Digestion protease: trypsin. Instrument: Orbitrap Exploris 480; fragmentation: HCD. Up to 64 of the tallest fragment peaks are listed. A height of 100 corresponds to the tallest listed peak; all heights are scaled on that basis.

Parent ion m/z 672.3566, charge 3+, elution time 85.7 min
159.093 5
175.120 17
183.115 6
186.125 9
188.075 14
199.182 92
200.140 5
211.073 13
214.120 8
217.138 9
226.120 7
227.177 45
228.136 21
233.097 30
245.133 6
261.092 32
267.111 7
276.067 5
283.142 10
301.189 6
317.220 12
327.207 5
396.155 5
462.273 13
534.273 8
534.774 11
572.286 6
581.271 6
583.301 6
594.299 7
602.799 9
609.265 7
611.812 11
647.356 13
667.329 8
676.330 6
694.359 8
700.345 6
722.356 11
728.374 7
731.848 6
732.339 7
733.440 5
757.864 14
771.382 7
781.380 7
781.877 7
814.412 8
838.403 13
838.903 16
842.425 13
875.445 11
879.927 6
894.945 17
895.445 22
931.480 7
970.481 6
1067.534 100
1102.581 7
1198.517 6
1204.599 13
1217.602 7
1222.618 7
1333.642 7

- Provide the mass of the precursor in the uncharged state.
  2014.048 Da, where the mass equals 3 times (m/z − 1.00728).

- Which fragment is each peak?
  {"y1 +R": 175.120, "y4 +SFY": 572.286, "y5 +Q": 700.345, "y6 +A": 771.382, "y7 +A": 842.425, "y8 +Q": 970.481, "y9 +P": 1067.534, "y9 2+": 534.273, "y10 +H": 1204.599, "y10 2+": 602.799, "y11 +E": 1333.642, "y11 2+": 667.329, "y12 2+ +E": 731.848, "y13 2+ +V": 781.380, "y14 2+ +N": 838.403, "y15 2+ +L": 894.945, "b2 +LL": 227.177, "a2": 199.182, "int(NV-CO)": 186.125, "int(LN-CO)": 200.140, "int(NV)": 214.120, "int(PQ)": 226.120, "int(LN)": 228.136, "int(EH)": 267.111, "int(LNV)": 327.207, "int(EEH)": 396.155, "y13 2+ 13C": 781.877, "y14 2+ 13C": 838.903, "y15 2+ 13C": 895.445}

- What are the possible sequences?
  LLLNVEEHPQAAQSFYR (0.99)

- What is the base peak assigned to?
  m/z 1067.534 represents y9, namely the last 9 residues (PQAAQSFYR), charge 1+.